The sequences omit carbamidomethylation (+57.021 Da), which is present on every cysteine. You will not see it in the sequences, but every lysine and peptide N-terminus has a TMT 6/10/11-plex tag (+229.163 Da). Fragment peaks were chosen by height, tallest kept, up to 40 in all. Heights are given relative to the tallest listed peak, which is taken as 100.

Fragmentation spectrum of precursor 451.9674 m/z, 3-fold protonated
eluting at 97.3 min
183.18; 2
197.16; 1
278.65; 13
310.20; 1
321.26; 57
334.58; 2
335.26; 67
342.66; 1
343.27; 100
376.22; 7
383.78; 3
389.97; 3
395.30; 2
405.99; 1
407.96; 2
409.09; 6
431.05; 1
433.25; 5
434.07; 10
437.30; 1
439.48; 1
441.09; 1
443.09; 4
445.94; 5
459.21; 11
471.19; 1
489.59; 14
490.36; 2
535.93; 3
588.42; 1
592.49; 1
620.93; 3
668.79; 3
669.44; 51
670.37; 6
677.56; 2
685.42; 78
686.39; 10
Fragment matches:
- b3++, 278.65
- b4++, 335.26
- y4++, 343.27
- y1+, 376.22
- b5++, 383.78
- b6++, 433.25
- precursor-H2O+++, 445.94
- b2+, 459.21
- b7++, 489.59
- b4+, 669.44
- b4+ isotope, 670.37
- y4+, 685.42
- y4+ isotope, 686.39
Call: TQPIPVLK
Confidence: 0.99
Competing matches: n/a
Modifications: only the fixed ones | Molecular formula: C58[13C]8H114N12[15N]2O15 | Calculated monoisotopic mass: 1352.8797 Da | Mass error: +0.5 ppm | Backbone bonds with an ion: 6 of 7 | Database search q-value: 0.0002 | Taxon: Homo sapiens | Order taken from the database: T1-Q2

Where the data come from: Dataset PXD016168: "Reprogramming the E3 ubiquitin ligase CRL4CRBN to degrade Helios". The sample analysed here came from Homo sapiens. The sample: run type: fraction series; strain: Jurkat; material: cells; health: T-cell acute lymphoblastic leukemia cell line; time: 4 hours; tmt channels: vehicle (DMSO) x3, ALV1 1 µM, ALV2 1 µM; fraction: 1. The digest was prepared with trypsin. Mass spectrometer Orbitrap Fusion Lumos, fragmentation CID. Fragment masses are of low resolution, good to about 0.5 m/z.